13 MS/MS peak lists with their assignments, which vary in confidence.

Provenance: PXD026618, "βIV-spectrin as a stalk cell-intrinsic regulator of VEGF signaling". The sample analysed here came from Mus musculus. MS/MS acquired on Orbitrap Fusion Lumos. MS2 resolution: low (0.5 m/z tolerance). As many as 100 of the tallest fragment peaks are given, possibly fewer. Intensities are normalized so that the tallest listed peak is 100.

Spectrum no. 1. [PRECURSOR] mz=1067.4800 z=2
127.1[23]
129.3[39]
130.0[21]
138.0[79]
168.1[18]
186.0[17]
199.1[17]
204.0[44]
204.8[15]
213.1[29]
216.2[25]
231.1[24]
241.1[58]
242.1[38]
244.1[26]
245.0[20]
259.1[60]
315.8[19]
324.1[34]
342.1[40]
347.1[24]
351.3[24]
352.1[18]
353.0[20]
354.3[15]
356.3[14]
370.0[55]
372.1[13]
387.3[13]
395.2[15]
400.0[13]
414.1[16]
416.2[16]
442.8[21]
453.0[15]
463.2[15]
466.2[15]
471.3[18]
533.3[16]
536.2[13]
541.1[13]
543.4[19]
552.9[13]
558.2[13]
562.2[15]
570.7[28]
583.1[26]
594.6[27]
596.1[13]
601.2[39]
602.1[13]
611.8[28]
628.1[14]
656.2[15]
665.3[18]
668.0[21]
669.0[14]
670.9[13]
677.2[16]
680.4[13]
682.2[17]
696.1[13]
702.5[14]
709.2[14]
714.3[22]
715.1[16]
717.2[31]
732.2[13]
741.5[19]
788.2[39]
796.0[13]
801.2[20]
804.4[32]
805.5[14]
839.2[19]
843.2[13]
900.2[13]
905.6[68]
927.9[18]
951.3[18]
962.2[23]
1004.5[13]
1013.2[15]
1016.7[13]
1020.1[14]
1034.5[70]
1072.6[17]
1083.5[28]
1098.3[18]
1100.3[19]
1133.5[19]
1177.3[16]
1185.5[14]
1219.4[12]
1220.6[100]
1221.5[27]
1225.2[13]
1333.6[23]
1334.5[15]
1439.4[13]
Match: SKS[+79.9663]DSDTLSVETSPSSVATR, 70%; SKSDS[+79.9663]DTLSVETSPSSVATR, 20%; S[+79.9663]KSDSDTLSVETSPSSVATR, 5%
The site of the modification is ambiguous.
Protein: DNA (cytosine-5)-methyltransferase 1 (Dnmt1, P13864); Species: Mus musculus
What each peak is, assuming the first:
y12 1220.6
y10 1034.5
y9 905.6
y8 804.4
y7 717.2
y12 iso1 1221.5
b2 216.2
y3 347.1
y13 1333.6
b7 801.2
y11 1133.5
b2-NH3 199.1
b6-H2O 682.2
y5 533.3
y13 iso1 1334.5
y8 iso1 805.5
b16-H3PO4(2+) 796.0

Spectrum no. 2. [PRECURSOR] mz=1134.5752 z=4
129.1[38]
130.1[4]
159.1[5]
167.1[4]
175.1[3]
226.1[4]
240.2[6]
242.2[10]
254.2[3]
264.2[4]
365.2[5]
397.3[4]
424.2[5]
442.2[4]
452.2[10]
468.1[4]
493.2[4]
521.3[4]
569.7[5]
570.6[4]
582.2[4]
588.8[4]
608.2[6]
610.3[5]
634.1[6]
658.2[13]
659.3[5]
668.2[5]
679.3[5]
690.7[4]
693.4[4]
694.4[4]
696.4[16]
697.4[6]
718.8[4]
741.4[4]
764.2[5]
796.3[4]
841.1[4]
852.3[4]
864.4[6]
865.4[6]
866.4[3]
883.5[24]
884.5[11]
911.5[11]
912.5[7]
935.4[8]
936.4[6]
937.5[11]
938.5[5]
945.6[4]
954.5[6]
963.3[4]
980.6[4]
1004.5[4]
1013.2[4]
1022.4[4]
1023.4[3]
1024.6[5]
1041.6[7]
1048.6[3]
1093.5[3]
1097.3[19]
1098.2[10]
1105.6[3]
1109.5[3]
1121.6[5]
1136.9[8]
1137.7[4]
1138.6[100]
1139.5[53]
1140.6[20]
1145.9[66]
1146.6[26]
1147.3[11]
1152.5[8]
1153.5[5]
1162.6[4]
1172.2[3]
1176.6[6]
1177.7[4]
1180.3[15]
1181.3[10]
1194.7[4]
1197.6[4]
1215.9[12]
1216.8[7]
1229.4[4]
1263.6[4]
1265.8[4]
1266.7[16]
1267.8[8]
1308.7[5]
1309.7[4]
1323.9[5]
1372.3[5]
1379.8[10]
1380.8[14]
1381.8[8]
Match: LKPPGLSPFPAASSAQQNDTAS[+79.9663]PPATTAAWDLKPSAPQPSVLSR, 90%
Mods: phosphorylation on S22; Calculated monoisotopic mass: 4534.2534 Da; Protein: Ubiquitin-associated protein 2 (Ubap2, Q91VX2); Species: Mus musculus
What each peak is:
y11 1138.6
y22(2+) 1145.9
y11 iso1 1139.5
y8 883.5
y21(2+) 1097.3
y12 1266.7
y23-H3PO4(2+) 1180.3
y27-H3PO4(2+) 1380.8
y6 658.2
y24-H3PO4(2+) 1215.9
b9 or y9-NH3 937.5
y8 iso1 884.5
b2 242.2
y13 1379.8
y12 iso1 1267.8
y10 1041.6
y9 954.5
b12 1176.6
y6 iso1 659.3
y10-NH3 1024.6
imm W 159.1
y11-NH3 1121.6
b12 iso1 1177.7
b12(2+) 588.8
b7 693.4
b5 493.2
b13 1263.6
y1 175.1
b11 1105.6

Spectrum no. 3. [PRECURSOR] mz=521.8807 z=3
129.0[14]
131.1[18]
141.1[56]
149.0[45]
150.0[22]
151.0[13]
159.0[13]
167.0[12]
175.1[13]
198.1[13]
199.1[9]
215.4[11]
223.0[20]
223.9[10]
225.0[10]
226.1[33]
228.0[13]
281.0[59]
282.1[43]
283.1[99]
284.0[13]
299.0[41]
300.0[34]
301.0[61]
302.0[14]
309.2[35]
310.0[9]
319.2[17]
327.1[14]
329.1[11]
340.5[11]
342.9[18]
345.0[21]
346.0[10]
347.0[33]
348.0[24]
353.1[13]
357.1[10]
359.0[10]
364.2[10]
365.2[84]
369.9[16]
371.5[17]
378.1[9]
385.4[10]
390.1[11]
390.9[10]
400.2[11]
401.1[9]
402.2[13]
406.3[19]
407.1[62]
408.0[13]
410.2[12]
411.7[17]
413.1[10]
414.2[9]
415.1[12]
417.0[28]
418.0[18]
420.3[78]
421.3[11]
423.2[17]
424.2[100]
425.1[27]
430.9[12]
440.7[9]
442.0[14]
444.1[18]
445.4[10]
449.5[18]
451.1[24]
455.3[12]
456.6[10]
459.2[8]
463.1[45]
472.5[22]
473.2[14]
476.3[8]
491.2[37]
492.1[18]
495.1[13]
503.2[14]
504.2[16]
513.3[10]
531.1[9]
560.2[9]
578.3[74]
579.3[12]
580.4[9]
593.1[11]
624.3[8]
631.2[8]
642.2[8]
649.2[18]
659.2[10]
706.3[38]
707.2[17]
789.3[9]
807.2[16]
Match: TGSES[+79.9663]SQTGASATSGR, 30%; TGSESS[+79.9663]QTGASATSGR, 25%; TGS[+79.9663]ESSQTGASATSGR, 20%; TGSESSQT[+79.9663]GASATSGR, 15%
The site of the modification is ambiguous.
Protein: Eukaryotic translation initiation factor 4B (Eif4b, Q8BGD9); Species: Mus musculus
What each peak is, assuming the first:
y4 420.3
y6 578.3
b2-H2O 141.1
y8 706.3
y5 491.2
y7 649.2
a2 131.1
b5-H3PO4 444.1
y8 iso1 707.2
y3 319.2
b2 159.0
y1 175.1
y6 iso1 579.3
y4 iso1 421.3

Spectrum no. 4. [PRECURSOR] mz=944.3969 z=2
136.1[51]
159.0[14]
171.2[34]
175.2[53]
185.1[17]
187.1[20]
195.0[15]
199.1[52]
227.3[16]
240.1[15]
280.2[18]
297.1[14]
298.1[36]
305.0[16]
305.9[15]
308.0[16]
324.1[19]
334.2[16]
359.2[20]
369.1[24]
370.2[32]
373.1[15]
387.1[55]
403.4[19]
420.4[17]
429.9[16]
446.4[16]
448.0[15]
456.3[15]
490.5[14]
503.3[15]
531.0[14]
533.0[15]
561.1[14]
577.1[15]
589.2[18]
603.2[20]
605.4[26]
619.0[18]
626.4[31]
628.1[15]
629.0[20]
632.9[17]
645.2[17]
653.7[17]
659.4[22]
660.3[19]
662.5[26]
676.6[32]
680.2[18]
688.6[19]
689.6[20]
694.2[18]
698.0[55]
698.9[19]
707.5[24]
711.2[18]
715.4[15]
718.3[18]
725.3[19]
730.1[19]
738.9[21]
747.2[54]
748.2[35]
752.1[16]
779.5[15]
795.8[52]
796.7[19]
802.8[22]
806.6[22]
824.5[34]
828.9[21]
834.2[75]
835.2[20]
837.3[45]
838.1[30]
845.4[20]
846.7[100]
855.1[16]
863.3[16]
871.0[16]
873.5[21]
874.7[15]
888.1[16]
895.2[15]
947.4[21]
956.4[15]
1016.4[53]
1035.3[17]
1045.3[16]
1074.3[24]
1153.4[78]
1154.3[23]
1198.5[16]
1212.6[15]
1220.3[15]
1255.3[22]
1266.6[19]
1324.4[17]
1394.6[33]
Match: TPVAST[+79.9663]HS[+79.9663]ISSATTPDR, 55%; TPVAS[+79.9663]THS[+79.9663]ISSATTPDR, 40%
The site of the modification is ambiguous.
Protein: MAP/microtubule affinity-regulating kinase 3 (Mark3, Q03141); Species: Mus musculus
What each peak is, assuming the first:
y11-H3PO4 1153.4
y8 834.2
y3 387.1
y7 747.2
y10-H3PO4 1016.4
y1 175.2
b2 199.1
y14(2+) 795.8
b3 298.1
a2 171.2
y11(2+) 626.4
b4 369.1
y11-H3PO4 iso1 1154.3
y9 947.4
y8 iso1 835.2
y5 589.2
b3-H2O 280.2
b5 456.3
b9-H3PO4 956.4

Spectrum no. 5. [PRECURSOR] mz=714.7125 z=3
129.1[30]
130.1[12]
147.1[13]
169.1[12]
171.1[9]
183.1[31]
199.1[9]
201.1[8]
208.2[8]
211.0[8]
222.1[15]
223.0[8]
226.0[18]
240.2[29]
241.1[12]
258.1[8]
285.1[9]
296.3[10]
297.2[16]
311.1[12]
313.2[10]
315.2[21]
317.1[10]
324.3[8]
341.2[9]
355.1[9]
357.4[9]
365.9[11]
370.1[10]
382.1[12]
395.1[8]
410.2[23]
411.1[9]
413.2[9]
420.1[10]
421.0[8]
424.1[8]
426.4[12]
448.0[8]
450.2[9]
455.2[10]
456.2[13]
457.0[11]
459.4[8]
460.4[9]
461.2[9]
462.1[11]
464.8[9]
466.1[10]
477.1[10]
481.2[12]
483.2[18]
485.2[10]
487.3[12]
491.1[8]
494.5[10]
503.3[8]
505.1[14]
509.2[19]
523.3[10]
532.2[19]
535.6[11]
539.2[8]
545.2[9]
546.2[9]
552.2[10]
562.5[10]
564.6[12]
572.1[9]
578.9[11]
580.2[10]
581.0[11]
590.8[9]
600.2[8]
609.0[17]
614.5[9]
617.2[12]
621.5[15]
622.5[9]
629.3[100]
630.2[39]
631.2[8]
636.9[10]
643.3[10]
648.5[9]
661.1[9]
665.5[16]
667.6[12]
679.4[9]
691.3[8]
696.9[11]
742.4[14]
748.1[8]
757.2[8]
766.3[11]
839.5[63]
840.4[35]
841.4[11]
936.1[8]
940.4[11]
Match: EKPQALVTS[+79.9663]PATPLPAGSGIK, 70%; EKPQALVTSPAT[+79.9663]PLPAGSGIK, 15%; EKPQALVT[+79.9663]SPATPLPAGSGIK, 15%
The site of the modification is ambiguous.
Protein: Craniofacial development protein 1 (Cfdp1, O88271); Species: Mus musculus
What each peak is, assuming the first:
y7 629.3
y9 839.5
y7 iso1 630.2
y9 iso1 840.4
y6 532.2
b4 483.2
y8 742.4
y1 147.1
y10 940.4
b7 766.3
y3 317.1
y5 461.2
b3 355.1
b2 258.1

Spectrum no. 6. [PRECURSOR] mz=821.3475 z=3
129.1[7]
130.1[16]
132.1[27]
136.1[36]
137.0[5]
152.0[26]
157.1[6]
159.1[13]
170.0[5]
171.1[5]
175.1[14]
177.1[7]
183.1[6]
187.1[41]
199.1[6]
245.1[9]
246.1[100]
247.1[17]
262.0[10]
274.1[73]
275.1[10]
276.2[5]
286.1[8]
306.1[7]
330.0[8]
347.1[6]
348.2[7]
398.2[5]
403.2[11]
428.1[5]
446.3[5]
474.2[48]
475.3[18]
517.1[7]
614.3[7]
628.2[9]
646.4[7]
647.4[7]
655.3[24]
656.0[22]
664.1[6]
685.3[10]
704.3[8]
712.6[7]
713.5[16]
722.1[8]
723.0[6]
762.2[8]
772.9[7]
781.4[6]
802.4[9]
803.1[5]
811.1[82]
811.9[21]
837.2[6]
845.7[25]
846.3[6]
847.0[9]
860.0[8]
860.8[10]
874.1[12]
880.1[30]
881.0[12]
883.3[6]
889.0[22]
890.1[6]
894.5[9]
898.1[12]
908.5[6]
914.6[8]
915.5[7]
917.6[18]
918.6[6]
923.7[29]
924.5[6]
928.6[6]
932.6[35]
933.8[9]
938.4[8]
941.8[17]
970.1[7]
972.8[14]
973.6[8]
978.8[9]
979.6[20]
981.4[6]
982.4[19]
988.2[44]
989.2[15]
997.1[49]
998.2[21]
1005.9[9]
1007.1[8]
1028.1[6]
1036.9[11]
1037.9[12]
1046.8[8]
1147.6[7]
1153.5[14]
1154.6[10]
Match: SWES[+79.9663]SSPVDRPELEAAS[+79.9663]PTTR, 55%; SWESSS[+79.9663]PVDRPELEAAS[+79.9663]PTTR, 35%; SWESS[+79.9663]SPVDRPELEAAS[+79.9663]PTTR, 10%
The site of the modification is ambiguous.
Protein: Zinc finger C3HC-type protein 1 (Zc3hc1, Q80YV2); Species: Mus musculus
What each peak is, assuming the first:
a2 246.1
y15-H3PO4(2+) or y14(2+) 811.1
b2 274.1
y4 474.2
b11(2+) or y12-H3PO4(2+) 655.3
y4 iso1 475.3
y1 175.1
y11-H3PO4 1153.5
imm W 159.1
y17-H3PO4(2+) 898.1
b3 403.2
y7-H3PO4 685.3
y12(2+) 704.3
y15(2+) 860.0
y6-H3PO4 614.3
y1-H2O 157.1
y18-H3PO4(2+) 981.4

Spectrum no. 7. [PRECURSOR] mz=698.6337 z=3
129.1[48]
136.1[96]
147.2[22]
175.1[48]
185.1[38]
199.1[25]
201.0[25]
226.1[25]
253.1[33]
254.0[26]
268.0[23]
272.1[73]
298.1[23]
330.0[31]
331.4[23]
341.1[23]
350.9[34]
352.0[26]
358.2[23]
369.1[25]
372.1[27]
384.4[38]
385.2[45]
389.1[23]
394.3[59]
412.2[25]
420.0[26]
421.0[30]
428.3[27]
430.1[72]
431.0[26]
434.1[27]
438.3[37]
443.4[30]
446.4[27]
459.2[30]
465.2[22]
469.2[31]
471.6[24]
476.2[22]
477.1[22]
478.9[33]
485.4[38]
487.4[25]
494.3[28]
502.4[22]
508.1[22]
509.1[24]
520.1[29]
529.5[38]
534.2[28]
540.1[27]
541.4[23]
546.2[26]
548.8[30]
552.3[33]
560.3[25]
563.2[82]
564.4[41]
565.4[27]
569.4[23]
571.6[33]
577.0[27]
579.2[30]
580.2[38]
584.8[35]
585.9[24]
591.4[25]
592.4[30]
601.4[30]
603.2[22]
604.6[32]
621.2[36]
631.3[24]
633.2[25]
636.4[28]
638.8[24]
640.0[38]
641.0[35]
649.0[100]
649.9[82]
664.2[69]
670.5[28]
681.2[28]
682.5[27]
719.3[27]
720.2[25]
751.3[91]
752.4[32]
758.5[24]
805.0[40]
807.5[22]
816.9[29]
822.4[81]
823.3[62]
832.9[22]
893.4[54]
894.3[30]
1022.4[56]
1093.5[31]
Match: GTS[+79.9663]RPGT[+79.9663]PSAEAASTSSTLR, 45%; GT[+79.9663]SRPGT[+79.9663]PSAEAASTSSTLR, 25%; GTS[+79.9663]RPGTPS[+79.9663]AEAASTSSTLR, 10%; GTSRPGT[+79.9663]PS[+79.9663]AEAASTSSTLR, 5%
The site of the modification is ambiguous.
Protein: General transcription factor IIF subunit 1 (Gtf2f1, Q3THK3); Species: Mus musculus
What each peak is, assuming the first:
y7 751.3
y5 563.2
y8 822.4
y6 664.2
y10 1022.4
y9 893.4
y1 175.1
b11-H3PO4(2+) 552.3
y7 iso1 752.4
y11 1093.5
y9 iso1 894.3
b5 579.2
b11(2+) 601.4
y4-NH3 459.2
y15(2+) 758.5
y3 389.1
a3 298.1
y4 476.2

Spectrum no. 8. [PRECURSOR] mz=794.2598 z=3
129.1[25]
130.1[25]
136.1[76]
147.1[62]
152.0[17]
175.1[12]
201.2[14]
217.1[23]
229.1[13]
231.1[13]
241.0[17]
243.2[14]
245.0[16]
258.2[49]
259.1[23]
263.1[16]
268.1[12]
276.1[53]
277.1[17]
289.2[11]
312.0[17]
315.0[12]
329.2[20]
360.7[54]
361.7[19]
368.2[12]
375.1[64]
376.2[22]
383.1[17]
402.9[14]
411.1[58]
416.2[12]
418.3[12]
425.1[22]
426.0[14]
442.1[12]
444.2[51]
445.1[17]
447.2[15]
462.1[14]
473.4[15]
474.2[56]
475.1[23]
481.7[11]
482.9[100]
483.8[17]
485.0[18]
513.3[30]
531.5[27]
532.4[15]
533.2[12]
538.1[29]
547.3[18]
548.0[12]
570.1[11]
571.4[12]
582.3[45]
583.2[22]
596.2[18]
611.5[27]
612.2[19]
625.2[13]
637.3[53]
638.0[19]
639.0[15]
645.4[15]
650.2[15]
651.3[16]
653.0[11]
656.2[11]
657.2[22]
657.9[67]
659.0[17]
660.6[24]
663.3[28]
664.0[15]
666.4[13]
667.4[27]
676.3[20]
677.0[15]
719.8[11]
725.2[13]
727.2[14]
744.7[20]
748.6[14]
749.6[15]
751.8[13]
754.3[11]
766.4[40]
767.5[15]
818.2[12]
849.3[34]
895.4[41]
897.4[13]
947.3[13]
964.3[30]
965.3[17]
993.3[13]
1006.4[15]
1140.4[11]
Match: unidentified

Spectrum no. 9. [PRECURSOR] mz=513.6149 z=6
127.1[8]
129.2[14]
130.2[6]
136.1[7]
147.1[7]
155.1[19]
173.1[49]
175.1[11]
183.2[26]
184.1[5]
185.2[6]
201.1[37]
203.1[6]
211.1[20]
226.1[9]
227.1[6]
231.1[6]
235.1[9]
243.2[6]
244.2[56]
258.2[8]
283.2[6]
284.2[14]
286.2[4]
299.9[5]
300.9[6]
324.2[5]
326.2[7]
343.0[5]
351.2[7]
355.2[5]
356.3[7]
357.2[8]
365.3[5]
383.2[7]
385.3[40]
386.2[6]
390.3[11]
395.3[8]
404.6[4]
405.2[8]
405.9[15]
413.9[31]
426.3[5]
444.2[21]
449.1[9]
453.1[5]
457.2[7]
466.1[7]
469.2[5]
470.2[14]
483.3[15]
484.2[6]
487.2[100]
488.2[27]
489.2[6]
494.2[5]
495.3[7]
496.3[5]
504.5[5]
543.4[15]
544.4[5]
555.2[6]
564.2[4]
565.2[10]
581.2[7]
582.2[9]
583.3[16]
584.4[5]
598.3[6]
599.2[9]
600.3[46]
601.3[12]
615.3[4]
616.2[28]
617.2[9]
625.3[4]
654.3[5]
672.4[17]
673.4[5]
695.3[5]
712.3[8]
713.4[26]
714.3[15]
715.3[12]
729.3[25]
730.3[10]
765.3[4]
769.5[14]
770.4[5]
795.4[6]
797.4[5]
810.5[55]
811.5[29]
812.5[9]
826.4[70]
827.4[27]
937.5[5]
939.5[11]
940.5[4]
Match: not identified

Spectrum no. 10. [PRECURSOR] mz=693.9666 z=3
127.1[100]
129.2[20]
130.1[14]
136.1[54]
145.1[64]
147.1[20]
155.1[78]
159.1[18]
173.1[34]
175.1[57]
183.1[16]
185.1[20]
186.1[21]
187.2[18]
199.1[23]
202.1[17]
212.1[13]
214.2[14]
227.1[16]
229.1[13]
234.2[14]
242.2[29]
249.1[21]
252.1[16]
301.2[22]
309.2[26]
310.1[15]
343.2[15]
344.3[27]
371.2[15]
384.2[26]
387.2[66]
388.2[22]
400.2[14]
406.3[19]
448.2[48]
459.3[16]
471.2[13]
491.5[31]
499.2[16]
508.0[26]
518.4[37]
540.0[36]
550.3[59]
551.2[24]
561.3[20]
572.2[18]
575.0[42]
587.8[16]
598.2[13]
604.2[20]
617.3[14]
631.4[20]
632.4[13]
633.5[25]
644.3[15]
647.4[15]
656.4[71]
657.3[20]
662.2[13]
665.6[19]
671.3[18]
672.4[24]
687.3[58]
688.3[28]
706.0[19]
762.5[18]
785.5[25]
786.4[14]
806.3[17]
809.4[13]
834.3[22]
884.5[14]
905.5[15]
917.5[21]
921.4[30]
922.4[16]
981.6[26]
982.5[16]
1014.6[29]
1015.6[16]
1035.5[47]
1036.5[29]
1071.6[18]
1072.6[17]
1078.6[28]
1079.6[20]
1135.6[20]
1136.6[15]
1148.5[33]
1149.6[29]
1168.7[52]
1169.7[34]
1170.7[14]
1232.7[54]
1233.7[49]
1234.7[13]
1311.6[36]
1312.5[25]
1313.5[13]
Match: TAS[+79.9663]ESNVYLNSFHYPDR, 85%; T[+79.9663]ASESNVYLNSFHYPDR, 5%; TASES[+79.9663]NVYLNSFHYPDR, 5%
The site of the modification is ambiguous.
Mods: phosphorylation on S3; Calculated monoisotopic mass: 2078.8735 Da; Protein: Pleckstrin homology-like domain family B member 2 (Phldb2, Q8K1N2); Species: Mus musculus
What each peak is, assuming the first:
b2-H2O 155.1
y10(2+) 656.4
y3 387.2
a2 145.1
y4 550.3
y5 687.3
y1 175.1
imm Y 136.1
y8 1035.5
y9(2+) 575.0
y8(2+) 518.4
y10 1311.6
b2 173.1
y9 1148.5
y7 921.4
y9 iso1 1149.6
y8 iso1 1036.5
b3-H3PO4 242.2
y5 iso1 688.3
y5(2+) 344.3
y10 iso1 1312.5
y4 iso1 551.2
y3 iso1 388.2
y6 834.3
y11(2+) 706.0
b6-H3PO4 572.2
b7-H3PO4 671.3
y13(2+) 806.3
y7 iso1 922.4
y15-H3PO4(2+) 905.5
b4-H3PO4 371.2

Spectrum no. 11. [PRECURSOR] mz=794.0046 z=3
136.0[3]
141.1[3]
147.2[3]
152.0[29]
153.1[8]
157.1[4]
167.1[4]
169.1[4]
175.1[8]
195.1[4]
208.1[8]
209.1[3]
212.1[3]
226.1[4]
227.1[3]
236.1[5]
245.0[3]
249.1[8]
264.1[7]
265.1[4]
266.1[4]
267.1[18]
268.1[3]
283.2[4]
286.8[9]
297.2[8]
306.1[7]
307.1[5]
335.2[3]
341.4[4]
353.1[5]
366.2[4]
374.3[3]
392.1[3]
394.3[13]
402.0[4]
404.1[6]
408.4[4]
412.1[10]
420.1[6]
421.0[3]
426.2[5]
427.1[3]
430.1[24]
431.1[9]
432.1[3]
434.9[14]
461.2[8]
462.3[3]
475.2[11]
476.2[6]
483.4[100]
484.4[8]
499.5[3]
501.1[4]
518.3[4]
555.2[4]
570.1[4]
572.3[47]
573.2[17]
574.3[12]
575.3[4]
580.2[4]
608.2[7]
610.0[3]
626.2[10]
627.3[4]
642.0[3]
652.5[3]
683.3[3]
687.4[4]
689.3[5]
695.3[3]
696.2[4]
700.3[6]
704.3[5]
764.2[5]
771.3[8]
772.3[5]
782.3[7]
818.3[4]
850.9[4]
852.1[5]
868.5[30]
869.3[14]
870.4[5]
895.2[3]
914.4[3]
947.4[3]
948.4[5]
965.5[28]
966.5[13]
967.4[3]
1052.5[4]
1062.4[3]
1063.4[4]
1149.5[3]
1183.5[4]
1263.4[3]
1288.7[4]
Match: EHYPVSS[+79.9663]PSS[+79.9663]PSPPAQPGGVSR, 75%; EHYPVS[+79.9663]SPSS[+79.9663]PSPPAQPGGVSR, 10%; EHYPVSSPS[+79.9663]S[+79.9663]PSPPAQPGGVSR, 5%
The site of the modification is ambiguous.
Protein: Ankyrin repeat domain-containing protein 17 (Ankrd17, Q99NH0); Species: Mus musculus
What each peak is, assuming the first:
y10(2+) 483.4
y6 572.3
y9 868.5
y10 965.5
b3 430.1
b2 267.1
y6 iso1 573.2
y9(2+) 434.9
y9 iso1 869.3
y10 iso1 966.5
y5 475.2
b5 626.2
b3-H2O 412.1
y6(2+) 286.8
b3 iso1 431.1
y1 175.1
b2-H2O 249.1
y8 771.3
b5-H2O 608.2
b7-H3PO4 782.3
y7 700.3
y8 iso1 772.3
y1-H2O 157.1
y11 1052.5
y6-NH3 555.2
b5 iso1 627.3
imm Y 136.0
b6-H2O 695.3
y7-NH3 683.3
y12 1149.5

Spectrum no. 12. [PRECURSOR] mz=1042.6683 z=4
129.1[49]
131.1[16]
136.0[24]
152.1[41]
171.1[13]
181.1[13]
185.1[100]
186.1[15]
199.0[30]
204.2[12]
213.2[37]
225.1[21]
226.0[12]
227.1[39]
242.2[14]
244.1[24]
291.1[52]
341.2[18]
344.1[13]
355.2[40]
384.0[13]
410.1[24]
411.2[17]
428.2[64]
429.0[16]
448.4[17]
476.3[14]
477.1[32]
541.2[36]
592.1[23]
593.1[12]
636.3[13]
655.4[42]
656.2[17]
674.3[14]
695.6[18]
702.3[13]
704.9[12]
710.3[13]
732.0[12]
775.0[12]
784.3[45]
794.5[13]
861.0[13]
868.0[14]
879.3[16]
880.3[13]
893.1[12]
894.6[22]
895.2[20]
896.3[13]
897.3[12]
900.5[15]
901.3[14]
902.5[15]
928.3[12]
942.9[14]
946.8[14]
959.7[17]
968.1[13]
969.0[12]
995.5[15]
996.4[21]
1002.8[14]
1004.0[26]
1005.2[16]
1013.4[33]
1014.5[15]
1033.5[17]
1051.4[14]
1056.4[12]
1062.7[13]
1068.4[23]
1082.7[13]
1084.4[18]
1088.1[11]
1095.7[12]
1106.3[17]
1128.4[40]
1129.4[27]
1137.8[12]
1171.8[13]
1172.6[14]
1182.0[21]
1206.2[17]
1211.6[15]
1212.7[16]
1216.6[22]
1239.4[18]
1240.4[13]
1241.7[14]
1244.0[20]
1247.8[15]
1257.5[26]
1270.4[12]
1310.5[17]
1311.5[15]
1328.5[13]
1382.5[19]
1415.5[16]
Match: unassigned

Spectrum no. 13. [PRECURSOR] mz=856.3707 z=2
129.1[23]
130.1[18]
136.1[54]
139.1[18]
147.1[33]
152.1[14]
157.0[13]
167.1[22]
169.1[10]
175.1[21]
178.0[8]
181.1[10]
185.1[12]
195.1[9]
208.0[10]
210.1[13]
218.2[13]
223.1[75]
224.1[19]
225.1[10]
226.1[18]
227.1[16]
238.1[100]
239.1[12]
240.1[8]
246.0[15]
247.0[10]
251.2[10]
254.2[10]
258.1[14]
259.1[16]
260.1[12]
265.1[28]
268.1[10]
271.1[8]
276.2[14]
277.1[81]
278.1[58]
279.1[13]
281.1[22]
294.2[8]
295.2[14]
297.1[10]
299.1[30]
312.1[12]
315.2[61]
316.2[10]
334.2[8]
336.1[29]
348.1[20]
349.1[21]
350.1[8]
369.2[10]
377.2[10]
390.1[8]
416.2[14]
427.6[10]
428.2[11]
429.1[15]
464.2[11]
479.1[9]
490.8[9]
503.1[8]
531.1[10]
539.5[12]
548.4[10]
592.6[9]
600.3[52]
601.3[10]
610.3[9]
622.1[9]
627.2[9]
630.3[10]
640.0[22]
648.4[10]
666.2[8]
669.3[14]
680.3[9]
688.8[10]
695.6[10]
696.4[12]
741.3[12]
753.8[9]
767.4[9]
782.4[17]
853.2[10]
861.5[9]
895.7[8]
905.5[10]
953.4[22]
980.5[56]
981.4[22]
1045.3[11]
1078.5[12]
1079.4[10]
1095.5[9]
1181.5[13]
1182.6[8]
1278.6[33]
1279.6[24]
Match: S[+79.9663]PAPSNPTLS[+79.9663]PSTPAK, 95%
Mods: phosphorylation on S1 and phosphorylation on S10; Calculated monoisotopic mass: 1710.7267 Da; Protein: Myb-binding protein 1A (Mybbp1a, Q7TPV4); Species: Mus musculus
What each peak is:
b3-H3PO4 238.1
y3 315.2
y10-H3PO4 980.5
y6 600.3
y13-H3PO4 1278.6
y1 147.1
b3 336.1
b2 265.1
y12 1279.6
y1-H2O 129.1
y9 981.4
b2-H3PO4 167.1
y8-H3PO4 782.4
y7-H3PO4 669.3
y4 416.2
y2 218.2
y10 1078.5
y6 iso1 601.3
y13(2+) 688.8
y10 iso1 1079.4
y7 767.4